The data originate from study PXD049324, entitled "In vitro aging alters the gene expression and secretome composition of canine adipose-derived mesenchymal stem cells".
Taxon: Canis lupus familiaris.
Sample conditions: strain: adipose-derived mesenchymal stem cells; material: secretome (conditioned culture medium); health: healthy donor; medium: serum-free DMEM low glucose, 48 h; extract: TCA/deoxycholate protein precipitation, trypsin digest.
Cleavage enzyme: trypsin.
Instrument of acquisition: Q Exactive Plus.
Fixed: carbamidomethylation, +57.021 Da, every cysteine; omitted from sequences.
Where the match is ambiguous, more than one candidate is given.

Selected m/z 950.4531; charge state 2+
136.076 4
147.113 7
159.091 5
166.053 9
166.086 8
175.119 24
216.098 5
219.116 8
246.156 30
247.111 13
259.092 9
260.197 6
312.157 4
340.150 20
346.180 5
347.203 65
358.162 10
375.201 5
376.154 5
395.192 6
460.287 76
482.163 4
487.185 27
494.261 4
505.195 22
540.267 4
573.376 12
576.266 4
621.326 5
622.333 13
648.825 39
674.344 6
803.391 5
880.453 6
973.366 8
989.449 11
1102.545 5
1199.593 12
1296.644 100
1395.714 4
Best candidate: EEVM(+15.99)VPPIGEEGLEAER
Posterior probability: 99%
Next best: n/a
Error: -0.8 ppm | Intensity explained: 55% | Backbone bonds with an ion: 11 of 16 | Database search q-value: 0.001 | Precursor neutral mass: 1898.892 Da | Order not shown by the fragments: G9-E10, G12-E14, A15-E16
Fragment ions: 175.119 y1, 219.116 int(VM(+15.99)-CO), 247.111 int(VM(+15.99)), 259.092 b2, 340.150 b3-H2O, 346.180 int(VM(+15.99)V), 358.162 b3, 375.201 y3, 376.154 int(EVM(+15.99)), 487.185 b4-H2O, 494.261 int(PPIGE), 505.195 b4, 540.267 b5-CH4SO, 648.825 y12++, 674.344 y6, 803.391 y7, 989.449 y9, 1102.545 y10, 1199.593 y11, 1296.644 y12, 1395.714 y13